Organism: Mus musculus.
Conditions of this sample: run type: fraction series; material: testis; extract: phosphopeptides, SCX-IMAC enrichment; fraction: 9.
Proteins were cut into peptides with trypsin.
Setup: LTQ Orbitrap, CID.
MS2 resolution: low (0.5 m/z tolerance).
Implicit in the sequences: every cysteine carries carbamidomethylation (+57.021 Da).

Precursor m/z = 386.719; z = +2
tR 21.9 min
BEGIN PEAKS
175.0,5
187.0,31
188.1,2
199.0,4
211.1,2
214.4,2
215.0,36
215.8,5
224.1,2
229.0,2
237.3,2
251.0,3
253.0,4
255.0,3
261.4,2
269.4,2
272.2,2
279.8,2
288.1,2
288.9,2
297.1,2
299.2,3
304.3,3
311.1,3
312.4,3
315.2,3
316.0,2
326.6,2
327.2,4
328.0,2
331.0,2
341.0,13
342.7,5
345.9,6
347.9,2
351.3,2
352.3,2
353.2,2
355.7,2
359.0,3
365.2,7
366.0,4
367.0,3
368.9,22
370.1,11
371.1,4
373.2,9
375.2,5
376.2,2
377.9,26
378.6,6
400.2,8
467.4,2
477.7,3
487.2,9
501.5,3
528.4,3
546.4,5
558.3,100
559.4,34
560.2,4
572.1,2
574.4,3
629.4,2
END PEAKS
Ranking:
- TIGQPTR | 65%
- other | 35%
Neutral mass: 771.423 Da
Ions assigned: {"175.0": "y1", "187.0": "a2", "215.0": "b2", "373.2": "y3", "377.9": "precursor-H2O(2+)", "400.2": "b4", "558.3": "y5", "559.4": "y5+i"}